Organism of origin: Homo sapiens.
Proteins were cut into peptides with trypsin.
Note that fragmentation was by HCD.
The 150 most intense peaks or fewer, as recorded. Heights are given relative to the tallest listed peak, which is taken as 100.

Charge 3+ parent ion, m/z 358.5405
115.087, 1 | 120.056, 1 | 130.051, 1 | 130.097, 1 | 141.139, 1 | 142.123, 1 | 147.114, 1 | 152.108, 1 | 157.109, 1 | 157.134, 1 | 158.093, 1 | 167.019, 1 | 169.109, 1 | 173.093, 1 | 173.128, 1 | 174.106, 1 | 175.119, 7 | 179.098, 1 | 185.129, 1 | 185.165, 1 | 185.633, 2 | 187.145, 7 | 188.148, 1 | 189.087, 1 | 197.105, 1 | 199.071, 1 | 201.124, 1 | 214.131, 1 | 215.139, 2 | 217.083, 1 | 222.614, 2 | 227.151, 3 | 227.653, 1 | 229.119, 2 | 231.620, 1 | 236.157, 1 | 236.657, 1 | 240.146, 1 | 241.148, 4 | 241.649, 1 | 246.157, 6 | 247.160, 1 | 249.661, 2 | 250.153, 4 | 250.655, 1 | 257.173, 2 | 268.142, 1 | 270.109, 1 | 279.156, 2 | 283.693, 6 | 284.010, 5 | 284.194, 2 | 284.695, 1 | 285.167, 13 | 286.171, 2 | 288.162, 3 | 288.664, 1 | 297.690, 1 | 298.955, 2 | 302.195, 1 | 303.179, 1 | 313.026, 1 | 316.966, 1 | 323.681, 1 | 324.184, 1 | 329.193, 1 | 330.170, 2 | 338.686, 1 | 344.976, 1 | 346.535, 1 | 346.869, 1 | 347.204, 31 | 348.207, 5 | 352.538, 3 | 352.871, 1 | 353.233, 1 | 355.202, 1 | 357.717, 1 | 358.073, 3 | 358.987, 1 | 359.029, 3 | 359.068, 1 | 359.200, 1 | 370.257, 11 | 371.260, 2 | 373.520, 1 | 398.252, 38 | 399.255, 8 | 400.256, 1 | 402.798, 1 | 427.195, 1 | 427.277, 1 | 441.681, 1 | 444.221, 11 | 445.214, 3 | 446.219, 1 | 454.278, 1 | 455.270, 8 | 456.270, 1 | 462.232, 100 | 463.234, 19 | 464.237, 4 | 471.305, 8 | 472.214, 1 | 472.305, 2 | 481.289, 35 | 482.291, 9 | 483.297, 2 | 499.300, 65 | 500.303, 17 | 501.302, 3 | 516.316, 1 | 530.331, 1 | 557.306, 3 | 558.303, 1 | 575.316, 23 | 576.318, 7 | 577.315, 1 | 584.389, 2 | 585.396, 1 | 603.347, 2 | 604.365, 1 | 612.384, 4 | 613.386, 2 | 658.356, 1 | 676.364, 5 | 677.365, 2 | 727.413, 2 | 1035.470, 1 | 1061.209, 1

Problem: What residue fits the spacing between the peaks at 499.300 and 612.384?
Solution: Delta = 113.084; match: leucine or isoleucine (L/I) (residue mass 113.084).

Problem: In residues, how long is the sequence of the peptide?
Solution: 10 residues long.

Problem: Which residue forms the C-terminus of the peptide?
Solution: That is arginine (R).

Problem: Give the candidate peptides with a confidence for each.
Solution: RGAITIDTAR
Match confidence: 99%

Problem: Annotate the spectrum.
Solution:
| m/z | ion |
|---|---|
| 157.11 | y1-H2O |
| 157.13 | int AI-CO |
| 158.09 | y1-NH3 |
| 173.09 | int TA |
| 174.11 | y3++ |
| 175.12 | y1 |
| 185.13 | int AI |
| 187.15 | int IT-CO |
| 188.15 | int IT-CO iso1 |
| 189.09 | int DT-CO |
| 197.11 | b2-NH3 |
| 199.07 | int DT-H2O |
| 201.12 | int ID-CO |
| 214.13 | b2 |
| 215.14 | int IT |
| 217.08 | int DT |
| 222.61 | y4-H2O++ |
| 229.12 | int ID |
| 231.62 | y4++ |
| 241.15 | b5-H2O++ |
| 241.65 | b5-H2O++ iso1 |
| 246.16 | y2 |
| 247.16 | y2 iso1 |
| 250.15 | b5++ |
| 250.66 | b5++ iso1 |
| 257.17 | a3 |
| 268.14 | b3-NH3 |
| 279.16 | y5-H2O++ |
| 285.17 | b3 |
| 286.17 | b3 iso1 |
| 288.16 | y5++ |
| 288.66 | y5++ iso1 |
| 297.69 | b6-H2O++ |
| 329.19 | y3-H2O |
| 330.17 | y6-NH3++ |
| 338.69 | y6++ |
| 347.20 | y3 |
| 348.21 | y3 iso1 |
| 352.54 | precursor-H2O+++ |
| 352.87 | precursor-H2O+++ iso1 |
| 355.20 | b7-H2O++ |
| 370.26 | a4 |
| 371.26 | a4 iso1 |
| 398.25 | b4 |
| 399.26 | b4 iso1 |
| 400.26 | b4 iso2 |
| 444.22 | y4-H2O |
| 462.23 | y4 |
| 463.23 | y4 iso1 |
| 464.24 | y4 iso2 |
| 471.31 | a5 |
| 472.31 | a5 iso1 |
| 481.29 | b5-H2O |
| 482.29 | b5-H2O iso1 |
| 483.30 | b5-H2O iso2 |
| 499.30 | b5 |
| 500.30 | b5 iso1 |
| 501.30 | b5 iso2 |
| 557.31 | y5-H2O |
| 575.32 | y5 |
| 576.32 | y5 iso1 |
| 584.39 | a6 |
| 585.40 | a6 iso1 |
| 612.38 | b6 |
| 613.39 | b6 iso1 |
| 658.36 | y6-H2O |
| 676.36 | y6 |
| 677.37 | y6 iso1 |
| 727.41 | b7 |

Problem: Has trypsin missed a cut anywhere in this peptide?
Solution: The missed-cleavage count is 1, with no cut after R1.